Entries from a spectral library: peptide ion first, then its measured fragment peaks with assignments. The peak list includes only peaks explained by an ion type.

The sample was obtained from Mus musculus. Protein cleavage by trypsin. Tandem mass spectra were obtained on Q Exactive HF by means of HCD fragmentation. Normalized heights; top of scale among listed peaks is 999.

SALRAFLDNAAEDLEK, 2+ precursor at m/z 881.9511
147.113;999 (y1)
1374.669;953 (b13)
874.477;630 (b8)
129.102;614 (y1-H2O)
389.239;494 (y3)
130.086;485 (y1-NH3)
276.155;440 (y2)
504.267;411 (y4)
258.145;385 (y2-H2O)
1616.779;358 (b15)
1259.627;356 (b12)
988.505;332 (b9)
873.440;323 (parent-NH3++)
1130.583;317 (b11)
1059.565;315 (b10)
530.286;312 (b10++)
1487.745;285 (b14)
872.948;275 (parent-H2O++)
120.081;257 (Imm-F)
687.829;245 (b13++)
759.446;233 (b7)
889.427;187 (y8)
494.764;184 (b9++)
244.166;170 (a3)
646.363;163 (b6)
143.081;152 (int. AA)
Confidence: 99%